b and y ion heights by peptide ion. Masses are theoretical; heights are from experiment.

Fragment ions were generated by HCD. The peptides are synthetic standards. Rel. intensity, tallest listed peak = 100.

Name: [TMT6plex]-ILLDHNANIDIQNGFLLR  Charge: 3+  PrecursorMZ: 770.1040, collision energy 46
175.1190 ... 26 (y1+)
288.2030 ... 5 (y2+)
343.2543 ... 37 (b1+)
401.2871 ... 3 (y3+)
411.2578 ... 29 (b5++)
456.3383 ... 38 (b2+)
468.2792 ... 22 (b6++)
503.7978 ... 5 (b7++)
548.3555 ... 2 (y4+)
560.8193 ... 2 (b8++)
569.4224 ... 18 (b3+)
605.3770 ... 14 (y5+)
684.4493 ... 100 (b4+)
719.4199 ... 3 (y6+)
821.5082 ... 3 (b5+)
847.4785 ... 2 (y7+)
960.5625 ... 6 (y8+)
1075.5895 ... 3 (y9+)

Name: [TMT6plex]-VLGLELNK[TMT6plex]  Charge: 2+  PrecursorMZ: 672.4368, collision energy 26
329.2386 ... 100 (b1+)
376.2757 ... 22 (y1+)
442.3227 ... 59 (b2+)
490.3187 ... 26 (y2+)
499.3441 ... 20 (b3+)
508.3211 ... 4 (y7++)
603.4027 ... 42 (y3+)
612.4282 ... 30 (b4+)
732.4453 ... 35 (y4+)
741.4708 ... 40 (b5+)
845.5294 ... 12 (y5+)
854.5549 ... 15 (b6+)
902.5508 ... 53 (y6+)
968.5978 ... 10 (b7+)
1015.6349 ... 66 (y7+)

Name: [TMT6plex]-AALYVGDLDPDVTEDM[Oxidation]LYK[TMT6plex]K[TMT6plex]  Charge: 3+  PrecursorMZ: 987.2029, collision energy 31
301.2073 ... 15 (b1+)
367.2704 ... 4 (y2++)
372.2444 ... 23 (b2+)
376.2757 ... 17 (y1+)
448.8021 ... 6 (y3++)
485.3285 ... 36 (b3+)
505.3441 ... 5 (y4++)
578.8619 ... 30 (y5++)
636.3753 ... 8 (y6++)
648.3918 ... 40 (b4+)
700.8966 ... 4 (y7++)
733.5336 ... 9 (y2+)
747.4603 ... 33 (b5+)
751.4205 ... 8 (y8++)
800.9547 ... 22 (y9++)
804.4817 ... 7 (b6+)
858.4681 ... 1 (y10++)
896.5970 ... 11 (y3+)
906.9945 ... 100 (y11++)
919.5087 ... 31 (b7+)
964.5080 ... 6 (y12++)
1009.6810 ... 5 (y4+)
1021.0500 ... 12 (y13++)
1032.5928 ... 11 (b8+)
1078.5635 ... 2 (y14++)
1107.0742 ... 13 (y15++)
1147.6196 ... 83 (b9+)
1156.6084 ... 8 (y16++)
1238.1401 ... 7 (y17++)
1271.7434 ... 3 (y6+)
1292.6665 ... 3 (b19++)
1294.6821 ... 3 (y18++)
1330.2007 ... 3 (y19++)
1359.6993 ... 10 (b11+)
1400.7860 ... 2 (y7+)
1458.7678 ... 3 (b12+)
1501.8336 ... 3 (y8+)
1688.8580 ... 1 (b14+)
1803.8850 ... 4 (b15+)
1812.9818 ... 2 (y11+)

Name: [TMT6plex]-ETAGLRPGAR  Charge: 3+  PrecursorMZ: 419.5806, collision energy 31
175.1190 ... 35 (y1+)
200.6188 ... 16 (y4++)
303.1775 ... 7 (y3+)
335.2114 ... 3 (y6++)
359.2128 ... 11 (b1+)
363.7221 ... 5 (y7++)
399.2407 ... 7 (y8++)
400.2303 ... 100 (y4+)
429.2558 ... 25 (b6++)
449.7645 ... 23 (y9++)
460.2605 ... 19 (b2+)
506.2929 ... 10 (b8++)
531.2976 ... 21 (b3+)
541.8114 ... 20 (b9++)
588.3190 ... 67 (b4+)
701.4031 ... 17 (b5+)
898.5217 ... 4 (y9+)

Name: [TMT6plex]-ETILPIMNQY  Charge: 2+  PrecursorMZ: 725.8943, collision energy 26
182.0812 ... 5 (y1+)
310.1397 ... 11 (y2+)
424.1827 ... 7 (y3+)
555.2231 ... 6 (y4+)
573.3445 ... 16 (b3+)
686.4286 ... 100 (b4+)
765.3600 ... 13 (y6+)
896.5654 ... 85 (b6+)
1027.6060 ... 47 (b7+)
1141.6488 ... 22 (b8+)

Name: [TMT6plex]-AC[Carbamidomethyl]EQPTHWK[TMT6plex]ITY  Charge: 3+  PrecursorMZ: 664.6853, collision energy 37
283.1288 ... 4 (y2+)
301.2073 ... 10 (b1+)
461.2380 ... 27 (b2+)
527.2529 ... 31 (b7++)
538.8082 ... 20 (y6++)
590.2806 ... 54 (b3+)
620.2925 ... 11 (b8++)
637.8584 ... 6 (y8++)
718.3391 ... 100 (b4+)
753.4708 ... 38 (y4+)
798.9215 ... 4 (b9++)
916.4396 ... 44 (b6+)
939.5501 ... 49 (y5+)
1053.4985 ... 7 (b7+)
1076.6090 ... 14 (y6+)
1274.7095 ... 4 (y8+)